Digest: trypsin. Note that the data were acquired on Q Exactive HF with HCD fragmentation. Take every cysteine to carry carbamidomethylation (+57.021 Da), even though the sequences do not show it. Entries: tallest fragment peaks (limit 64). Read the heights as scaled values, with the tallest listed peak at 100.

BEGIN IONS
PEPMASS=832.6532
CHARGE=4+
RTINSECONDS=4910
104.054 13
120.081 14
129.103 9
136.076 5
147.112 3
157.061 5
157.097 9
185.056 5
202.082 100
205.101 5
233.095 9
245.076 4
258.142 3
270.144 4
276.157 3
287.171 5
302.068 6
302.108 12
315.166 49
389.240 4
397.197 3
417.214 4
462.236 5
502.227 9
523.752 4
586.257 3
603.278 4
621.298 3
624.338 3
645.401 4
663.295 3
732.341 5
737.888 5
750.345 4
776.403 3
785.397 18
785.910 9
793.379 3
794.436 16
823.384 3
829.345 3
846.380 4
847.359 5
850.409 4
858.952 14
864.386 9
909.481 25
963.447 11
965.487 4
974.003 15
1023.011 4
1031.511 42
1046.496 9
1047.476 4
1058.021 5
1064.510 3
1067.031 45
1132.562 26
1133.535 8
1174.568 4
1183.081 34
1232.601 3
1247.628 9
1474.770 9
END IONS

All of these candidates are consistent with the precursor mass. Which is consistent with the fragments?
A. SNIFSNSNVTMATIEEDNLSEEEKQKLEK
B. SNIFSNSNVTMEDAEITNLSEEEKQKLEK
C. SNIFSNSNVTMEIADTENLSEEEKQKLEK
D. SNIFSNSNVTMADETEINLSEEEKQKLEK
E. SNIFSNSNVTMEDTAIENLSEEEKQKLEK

Answer: D, SNIFSNSNVTMADETEINLSEEEKQKLEK.

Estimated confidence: 99%
Assignments:
| m/z | ion |
|---|---|
| 202.082 | b2 |
| 315.166 | b3 |
| 1067.031 | y18(2+) |
| 1031.511 | y17(2+) |
| 1183.081 | y20(2+) |
| 1132.562 | y19(2+) |
| 909.481 | y15(2+) |
| 794.436 | y13(2+) |
| 974.003 | y16(2+) |
| 120.081 | imm(F) |
| 858.952 | y14(2+) |
| 104.054 | imm(M) |
| 963.447 | b9 |
| 785.910 | y13-NH3(2+) |
| 864.386 | b8 |
| 1046.496 | b10-H2O |
| 233.095 | TM internal |
| 1247.628 | y10 |
| 1474.770 | y12 |
| 129.103 | y1-H2O |
| 737.888 | y12(2+) |
| 1058.021 | y18-H2O(2+) |
| 462.236 | b4 |
| 847.359 | b8-NH3 |
| 287.171 | a3 |
| 185.056 | b2-NH3 |
| 205.101 | TM-CO internal |
| 732.341 | b7-H2O |
| 750.345 | b7 |
| 965.487 | y16-NH3(2+) |
| 389.240 | y3 |
| 1174.568 | y20-NH3(2+) |
| 1047.476 | b10-NH3 |
| 645.401 | y5 |
| 846.380 | b8-H2O |
| 1023.011 | y17-NH3(2+) |
| 245.076 | DE internal |
| 258.142 | y2-H2O |
| 276.157 | y2 |
| 1232.601 | y21(2+) |
| 147.112 | y1 |
| 1064.510 | b10 |
| 624.338 | y10(2+) |